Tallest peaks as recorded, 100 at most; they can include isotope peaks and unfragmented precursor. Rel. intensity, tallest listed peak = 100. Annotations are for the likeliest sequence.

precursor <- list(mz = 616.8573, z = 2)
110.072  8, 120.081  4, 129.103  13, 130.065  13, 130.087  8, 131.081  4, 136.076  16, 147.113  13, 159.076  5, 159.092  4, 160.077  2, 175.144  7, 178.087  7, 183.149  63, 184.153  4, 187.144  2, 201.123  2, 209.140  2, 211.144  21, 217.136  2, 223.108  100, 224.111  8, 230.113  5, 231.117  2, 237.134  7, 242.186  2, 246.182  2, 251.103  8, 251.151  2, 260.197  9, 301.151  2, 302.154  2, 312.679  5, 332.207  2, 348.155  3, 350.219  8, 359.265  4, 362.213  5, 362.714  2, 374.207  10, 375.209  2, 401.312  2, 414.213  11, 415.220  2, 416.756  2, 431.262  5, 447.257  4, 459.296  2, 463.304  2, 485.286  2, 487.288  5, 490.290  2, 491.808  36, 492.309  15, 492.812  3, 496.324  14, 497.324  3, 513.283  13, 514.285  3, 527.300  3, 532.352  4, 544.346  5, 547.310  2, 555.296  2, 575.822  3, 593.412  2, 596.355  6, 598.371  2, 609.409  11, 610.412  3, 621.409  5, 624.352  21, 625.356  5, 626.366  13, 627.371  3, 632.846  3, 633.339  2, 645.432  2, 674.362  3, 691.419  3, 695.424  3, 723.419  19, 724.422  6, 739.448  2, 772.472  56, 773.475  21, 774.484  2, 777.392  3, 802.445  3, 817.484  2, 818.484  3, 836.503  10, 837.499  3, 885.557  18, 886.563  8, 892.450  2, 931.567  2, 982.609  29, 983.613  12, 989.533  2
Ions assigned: y1 (147.113) | y2 (260.197) | y3 (359.265) | y4 (496.324) | y5 (609.409) | y6 (772.472) | y7 (885.557) | y8 (982.609) | y8 2+ (491.808) | b2 (251.103) | b3 (348.155) | y1-H2O (129.103) | y1-NH3 (130.087) | y2-H2O (242.186) | a2 (223.108) | int. PI-CO (183.149) | int. HV-CO (209.140) | int. PI (211.144) | int. HV (237.134) | int. LH (251.151) | int. LHV (350.219) | int. YPI (374.207) | int. YLH (414.213) | int. LHVL (463.304) | int. PIYL (487.288) | int. YLHV (513.283) | int. IYLH (527.300) | int. PIYLH (624.352) | int. PIYLHV (723.419) | immonium H (110.072) | immonium Y (136.076) | int. PI-CO M+1 (184.153) | a2 M+1 (224.111) | int. YPI M+1 (375.209) | int. YLH M+1 (415.220) | y8 2+ M+1 (492.309) | y8 2+ M+2 (492.812) | y4 M+1 (497.324) | int. YLHV M+1 (514.285) | y5 M+1 (610.412) | int. PIYLH M+1 (625.356) | int. PIYLHV M+1 (724.422) | y6 M+1 (773.475) | y6 M+2 (774.484) | y7 M+1 (886.563) | y8 M+1 (983.613)
First choice: SYPIYLHVLK (99%)
Elemental formula: C61H93N13O14
Theoretical neutral mass: 1231.6965 Da
Cleavages seen: 8 of 9
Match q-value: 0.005
Order not shown by the fragments: S1-Y2

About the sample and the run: enzyme=trypsin. Setup: Q Exactive, HCD.